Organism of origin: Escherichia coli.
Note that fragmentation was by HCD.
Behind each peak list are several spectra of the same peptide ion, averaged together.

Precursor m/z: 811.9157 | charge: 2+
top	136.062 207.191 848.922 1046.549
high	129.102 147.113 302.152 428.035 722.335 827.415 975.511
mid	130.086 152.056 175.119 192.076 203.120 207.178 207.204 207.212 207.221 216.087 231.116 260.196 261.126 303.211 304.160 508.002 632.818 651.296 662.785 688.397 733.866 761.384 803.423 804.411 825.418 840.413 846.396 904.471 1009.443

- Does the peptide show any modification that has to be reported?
  Yes, list oxidation on M4.

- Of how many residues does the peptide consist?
  The peptide has 16 residues.

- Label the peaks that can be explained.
  y11+ 1046.55; y10+ 975.51; y1+ 147.11; b3+ 302.15; y1-H2O+ 129.10; y7+ 688.40; y2+ 260.20; y9+ 904.47; a2+ 203.12; b2+ 231.12; y1-NH3+ 130.09; y8+ 803.42

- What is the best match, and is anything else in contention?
  MVAM[+15.9949]KAATDNGGSLIK - very high

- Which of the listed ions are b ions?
  b2 and b3.